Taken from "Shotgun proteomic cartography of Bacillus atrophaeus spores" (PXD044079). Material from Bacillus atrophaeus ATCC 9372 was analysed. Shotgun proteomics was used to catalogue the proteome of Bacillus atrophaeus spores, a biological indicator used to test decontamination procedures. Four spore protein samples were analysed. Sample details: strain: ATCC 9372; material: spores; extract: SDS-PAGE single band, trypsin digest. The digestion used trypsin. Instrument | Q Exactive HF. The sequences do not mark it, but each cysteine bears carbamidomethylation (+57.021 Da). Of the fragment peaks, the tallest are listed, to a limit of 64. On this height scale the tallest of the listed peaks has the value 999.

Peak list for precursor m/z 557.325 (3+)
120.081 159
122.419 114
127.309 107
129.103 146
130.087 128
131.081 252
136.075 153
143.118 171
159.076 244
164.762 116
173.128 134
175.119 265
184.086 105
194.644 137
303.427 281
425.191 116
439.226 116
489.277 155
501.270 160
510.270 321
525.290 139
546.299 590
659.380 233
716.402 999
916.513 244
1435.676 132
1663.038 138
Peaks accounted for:
  131.081 a2
  159.076 b2
  175.119 y1
  439.226 b6-H2O
  489.277 y4
  510.270 b7-H2O
  546.299 y5
  659.380 y6
  716.402 y7
  916.513 y9
Rank 1: SAAGLGAILSLGIGNTVR
Conf.: probable
PTMs: none
Elemental formula: C72H128N22O23
Calculated mass: 1668.9523 Da
Explained intensity: 58%
Protein's organism: Bacillus atrophaeus
Neutral mass: 1668.953 Da
Order not fixed by the main ion series: S1-A2, A3-L9, S10-L11, N15-V17